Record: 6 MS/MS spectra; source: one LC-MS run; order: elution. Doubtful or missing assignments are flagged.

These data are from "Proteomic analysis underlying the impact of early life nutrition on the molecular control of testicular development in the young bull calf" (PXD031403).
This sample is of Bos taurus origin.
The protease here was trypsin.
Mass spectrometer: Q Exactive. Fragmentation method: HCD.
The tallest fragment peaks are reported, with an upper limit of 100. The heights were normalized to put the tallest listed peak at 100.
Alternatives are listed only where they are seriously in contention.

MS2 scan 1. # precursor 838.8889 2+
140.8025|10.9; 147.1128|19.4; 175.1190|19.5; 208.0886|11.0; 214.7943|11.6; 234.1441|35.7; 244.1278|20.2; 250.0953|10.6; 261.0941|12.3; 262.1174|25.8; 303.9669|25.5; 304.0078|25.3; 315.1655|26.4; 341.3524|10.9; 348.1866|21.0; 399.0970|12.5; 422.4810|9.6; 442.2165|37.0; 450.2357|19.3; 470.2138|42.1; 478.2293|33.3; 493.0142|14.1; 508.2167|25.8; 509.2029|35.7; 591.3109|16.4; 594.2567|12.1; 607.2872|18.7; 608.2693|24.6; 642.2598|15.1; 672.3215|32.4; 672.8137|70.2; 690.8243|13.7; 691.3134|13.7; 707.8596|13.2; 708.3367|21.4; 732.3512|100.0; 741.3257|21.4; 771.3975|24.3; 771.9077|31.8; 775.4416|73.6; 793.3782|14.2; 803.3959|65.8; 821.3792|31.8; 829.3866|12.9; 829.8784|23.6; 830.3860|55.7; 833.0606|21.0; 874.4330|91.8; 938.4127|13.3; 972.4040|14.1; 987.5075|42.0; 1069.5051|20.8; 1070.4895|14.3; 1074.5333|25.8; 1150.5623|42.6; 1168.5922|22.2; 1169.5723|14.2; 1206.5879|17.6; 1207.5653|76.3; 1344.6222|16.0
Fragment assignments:
147.1128 → y1 +K
234.1441 → y2 +S
509.2029 → y4 +C[Carbamidomethyl]N[Deamidated]
608.2693 → y5 +V
1207.5653 → y11
1344.6222 → y12 +H
672.8137 → y12++
708.3367 → y13++ +A
262.1174 → b2 +FN
470.2138 → b4 +AH
642.2598 → b6 +GD
741.3257 → b7 +V
1069.5051 → b10 +NTI
938.4127 → b9-H2O
442.2165 → a4
829.8784 → p-H2O++
830.3860 → p-NH3++
315.1655 → VNT internal
Suggested sequence: FNAHGDVNTIVC[Carbamidomethyl]N[Deamidated]SK, 0.75 or FNAHGDVN[Deamidated]TIVC[Carbamidomethyl]NSK, 0.20
These differ only in where the modification sits.
Neutral mass: 1675.763 Da

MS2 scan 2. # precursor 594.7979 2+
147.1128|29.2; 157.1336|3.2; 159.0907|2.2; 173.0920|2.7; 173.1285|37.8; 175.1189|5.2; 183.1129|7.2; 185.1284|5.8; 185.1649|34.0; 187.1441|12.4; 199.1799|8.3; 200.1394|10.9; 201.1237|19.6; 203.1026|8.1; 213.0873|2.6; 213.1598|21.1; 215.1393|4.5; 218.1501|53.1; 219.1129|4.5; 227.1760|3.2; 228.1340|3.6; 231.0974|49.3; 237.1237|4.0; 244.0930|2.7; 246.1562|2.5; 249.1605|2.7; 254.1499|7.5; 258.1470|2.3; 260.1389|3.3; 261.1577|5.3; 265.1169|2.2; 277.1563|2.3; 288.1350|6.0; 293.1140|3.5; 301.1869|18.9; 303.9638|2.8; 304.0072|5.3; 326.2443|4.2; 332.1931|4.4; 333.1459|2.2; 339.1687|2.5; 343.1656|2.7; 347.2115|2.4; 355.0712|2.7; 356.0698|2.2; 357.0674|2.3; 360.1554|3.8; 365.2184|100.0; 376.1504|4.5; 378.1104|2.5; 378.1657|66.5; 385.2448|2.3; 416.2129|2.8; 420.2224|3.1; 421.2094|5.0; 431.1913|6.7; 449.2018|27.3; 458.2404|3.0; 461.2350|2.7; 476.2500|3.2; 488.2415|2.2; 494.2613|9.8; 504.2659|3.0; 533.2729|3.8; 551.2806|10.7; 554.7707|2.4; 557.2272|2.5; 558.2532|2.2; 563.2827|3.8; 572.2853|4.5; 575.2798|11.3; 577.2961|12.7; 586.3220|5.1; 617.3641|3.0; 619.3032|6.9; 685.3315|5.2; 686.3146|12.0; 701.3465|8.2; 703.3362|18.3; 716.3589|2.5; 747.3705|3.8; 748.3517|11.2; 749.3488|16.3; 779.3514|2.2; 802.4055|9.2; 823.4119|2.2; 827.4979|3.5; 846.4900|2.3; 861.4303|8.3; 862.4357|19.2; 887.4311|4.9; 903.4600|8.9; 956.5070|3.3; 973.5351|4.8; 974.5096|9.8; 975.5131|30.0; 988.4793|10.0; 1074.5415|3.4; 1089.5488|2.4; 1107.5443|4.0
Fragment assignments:
147.1128 → y1 +K
301.1869 → y3 +PG
416.2129 → y4 +D
586.3220 → y6 +GL
701.3465 → y7 +D
887.4311 → y8 +W
988.4793 → y9 +T
551.2806 → y10++ +I
201.1237 → b2 +SI
488.2415 → b4 +TW
183.1129 → b2-H2O
173.1285 → a2
159.0907 → W immonium
Suggested sequence: SITWDGLDPGK, 0.99
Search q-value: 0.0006; Neutral mass: 1187.581 Da

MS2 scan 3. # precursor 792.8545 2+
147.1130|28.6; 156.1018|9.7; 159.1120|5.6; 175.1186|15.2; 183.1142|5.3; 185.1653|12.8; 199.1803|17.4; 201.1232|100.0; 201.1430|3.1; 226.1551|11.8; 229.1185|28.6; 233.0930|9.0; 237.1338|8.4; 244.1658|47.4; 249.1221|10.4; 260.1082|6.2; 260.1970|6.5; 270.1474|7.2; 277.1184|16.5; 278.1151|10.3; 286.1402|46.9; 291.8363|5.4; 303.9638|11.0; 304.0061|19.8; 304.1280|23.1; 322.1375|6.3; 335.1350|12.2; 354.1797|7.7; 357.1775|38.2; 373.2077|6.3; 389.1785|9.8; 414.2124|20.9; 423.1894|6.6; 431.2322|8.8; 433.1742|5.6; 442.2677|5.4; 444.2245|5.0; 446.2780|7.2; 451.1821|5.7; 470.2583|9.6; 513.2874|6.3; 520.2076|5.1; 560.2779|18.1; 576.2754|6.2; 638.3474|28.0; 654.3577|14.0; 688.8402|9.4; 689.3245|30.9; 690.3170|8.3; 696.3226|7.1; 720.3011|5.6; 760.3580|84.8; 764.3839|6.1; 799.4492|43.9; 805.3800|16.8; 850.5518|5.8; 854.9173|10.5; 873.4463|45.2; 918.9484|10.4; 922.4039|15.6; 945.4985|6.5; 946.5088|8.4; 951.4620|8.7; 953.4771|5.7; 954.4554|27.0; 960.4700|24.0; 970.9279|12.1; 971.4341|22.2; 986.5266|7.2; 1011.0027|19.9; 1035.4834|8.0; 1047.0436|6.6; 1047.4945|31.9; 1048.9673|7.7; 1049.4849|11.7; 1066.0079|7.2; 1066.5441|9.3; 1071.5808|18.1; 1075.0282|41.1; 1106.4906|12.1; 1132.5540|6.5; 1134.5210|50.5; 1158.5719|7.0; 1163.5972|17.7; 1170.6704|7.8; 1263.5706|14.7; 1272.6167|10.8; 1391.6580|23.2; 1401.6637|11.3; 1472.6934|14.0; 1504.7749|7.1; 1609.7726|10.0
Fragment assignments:
147.1130 → y1 +K
260.1970 → y2 +I
446.2780 → y3 +W
960.4700 → y7
1047.4945 → y8 +S
1134.5210 → y9 +S
1263.5706 → y10 +E
322.1375 → b3 +SSF
451.1821 → b4 +E
304.1280 → b3-H2O
433.1742 → b4-H2O
520.2076 → b5-H2O
423.1894 → a4
Suggested sequence: SSFESSC[Carbamidomethyl]PQ[Deamidated]QWIK, 0.40 or SSFESSC[Carbamidomethyl]PQQ[Deamidated]WIK, 0.40
These differ only in where the modification sits.
Neutral mass: 1583.694 Da

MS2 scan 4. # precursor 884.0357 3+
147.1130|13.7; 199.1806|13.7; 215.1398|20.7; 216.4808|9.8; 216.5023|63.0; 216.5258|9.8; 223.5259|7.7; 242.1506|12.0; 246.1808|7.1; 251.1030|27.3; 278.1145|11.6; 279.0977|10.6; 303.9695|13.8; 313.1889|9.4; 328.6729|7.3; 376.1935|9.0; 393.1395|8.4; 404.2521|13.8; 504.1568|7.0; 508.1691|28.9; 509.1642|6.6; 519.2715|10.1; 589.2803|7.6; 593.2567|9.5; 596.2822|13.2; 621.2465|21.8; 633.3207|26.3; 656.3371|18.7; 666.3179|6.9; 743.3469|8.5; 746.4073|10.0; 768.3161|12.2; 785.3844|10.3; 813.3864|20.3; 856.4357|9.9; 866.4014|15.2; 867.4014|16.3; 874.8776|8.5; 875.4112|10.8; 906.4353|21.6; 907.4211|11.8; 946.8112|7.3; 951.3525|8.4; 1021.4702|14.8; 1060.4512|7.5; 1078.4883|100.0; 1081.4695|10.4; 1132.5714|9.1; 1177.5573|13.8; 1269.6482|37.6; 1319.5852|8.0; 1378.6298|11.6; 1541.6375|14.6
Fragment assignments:
147.1130 → y1 +K
246.1808 → y2 +V
404.2521 → y4 +SA
519.2715 → y5 +D
633.3207 → y6 +N
746.4073 → y7 +L
906.4353 → y8 +C[Carbamidomethyl]
1021.4702 → y9 +D
1078.4883 → y10 +G
1177.5573 → y11 +V
589.2803 → y11++
1378.6298 → y13 +SN
279.0977 → b2 +DY
393.1395 → b3 +N
508.1691 → b4 +D
621.2465 → b5 +L
768.3161 → b6 +F
874.8776 → y17-H2O++
251.1030 → a2
593.2567 → a5
278.1145 → YN internal
Suggested sequence: DYNDLFDGDDTSNVGDC[Carbamidomethyl]LNDSAVK via the M+1 peak, 0.99
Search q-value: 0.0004; Neutral mass: 2649.085 Da (M+1 peak)

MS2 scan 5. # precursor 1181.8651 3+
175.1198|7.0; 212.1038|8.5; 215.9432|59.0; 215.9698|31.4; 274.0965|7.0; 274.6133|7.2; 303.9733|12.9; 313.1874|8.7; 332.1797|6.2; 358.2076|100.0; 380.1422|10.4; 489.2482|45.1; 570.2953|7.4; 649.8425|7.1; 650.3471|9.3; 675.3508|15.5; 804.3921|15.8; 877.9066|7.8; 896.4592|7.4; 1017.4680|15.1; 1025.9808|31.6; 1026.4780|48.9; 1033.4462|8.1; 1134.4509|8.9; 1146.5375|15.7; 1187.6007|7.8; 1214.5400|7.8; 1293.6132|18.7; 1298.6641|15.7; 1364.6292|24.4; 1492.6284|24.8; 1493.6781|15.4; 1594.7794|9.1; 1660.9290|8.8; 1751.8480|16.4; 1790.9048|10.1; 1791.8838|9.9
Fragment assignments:
358.2076 → y3 +PNK
489.2482 → y4 +M
675.3508 → y6 +SV
804.3921 → y7 +E
1146.5375 → y10 +DNL
1293.6132 → y11 +F
1364.6292 → y12 +A
1493.6781 → y13 +E
1025.9808 → y19++
313.1874 → b3 +ALQ
570.2953 → b6 +GEA
1492.6284 → b15
1017.4680 → y19-NH3++
212.1038 → PN internal
1026.4780 → y19++ isotope
Suggested sequence: ALQGEATSSTSSEDQPGSTNTEAFDNLESVMPNK via the M+1 peak, 0.90
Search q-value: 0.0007; Neutral mass: 3542.573 Da (M+1 peak)

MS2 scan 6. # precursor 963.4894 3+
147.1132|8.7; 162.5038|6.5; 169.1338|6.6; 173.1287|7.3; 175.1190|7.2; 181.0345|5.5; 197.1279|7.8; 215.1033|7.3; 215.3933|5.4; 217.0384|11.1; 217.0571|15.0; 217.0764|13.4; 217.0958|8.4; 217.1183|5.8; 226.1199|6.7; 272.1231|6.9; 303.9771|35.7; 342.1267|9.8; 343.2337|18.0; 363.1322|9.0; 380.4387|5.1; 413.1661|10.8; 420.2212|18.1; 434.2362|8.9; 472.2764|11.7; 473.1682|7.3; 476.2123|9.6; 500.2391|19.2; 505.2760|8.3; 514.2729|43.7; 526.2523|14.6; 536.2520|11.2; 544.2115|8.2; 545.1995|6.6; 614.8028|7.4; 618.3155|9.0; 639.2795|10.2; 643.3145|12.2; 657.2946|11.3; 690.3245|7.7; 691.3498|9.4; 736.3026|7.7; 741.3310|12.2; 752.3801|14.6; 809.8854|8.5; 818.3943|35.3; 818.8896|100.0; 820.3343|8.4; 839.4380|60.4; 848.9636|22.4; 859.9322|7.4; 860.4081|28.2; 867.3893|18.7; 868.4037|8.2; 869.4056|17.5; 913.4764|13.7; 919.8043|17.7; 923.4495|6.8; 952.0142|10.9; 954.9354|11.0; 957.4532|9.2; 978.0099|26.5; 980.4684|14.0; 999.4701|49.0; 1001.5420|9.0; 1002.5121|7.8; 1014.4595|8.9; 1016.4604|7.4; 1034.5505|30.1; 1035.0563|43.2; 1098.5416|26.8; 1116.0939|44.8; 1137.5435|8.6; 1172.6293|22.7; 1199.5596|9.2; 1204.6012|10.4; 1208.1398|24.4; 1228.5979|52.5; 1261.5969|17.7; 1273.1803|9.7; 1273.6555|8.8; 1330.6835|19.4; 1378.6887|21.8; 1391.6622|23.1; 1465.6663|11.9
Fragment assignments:
147.1132 → y1 +K
343.2337 → y3 +PV
472.2764 → y4 +E
848.9636 → y15++
913.4764 → y16++ +E
978.0099 → y17++ +E
1034.5505 → y18++ +L
1116.0939 → y19++ +Y
1172.6293 → y20++ +L
1208.1398 → y21++ +A
1378.6887 → y24++ +PDE
473.1682 → b4
544.2115 → b5 +A
657.2946 → b6 +L
639.2795 → b6-H2O
272.1231 → EAA internal
342.1267 → PDE internal
413.1661 → PDEA internal
526.2523 → PDEAL internal
1035.0563 → y18++ isotope
Suggested sequence: MPDEALYLEEPVRPEAALYVEEPVK via the M+1 peak, 0.90
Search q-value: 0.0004; Neutral mass: 2887.446 Da (M+1 peak)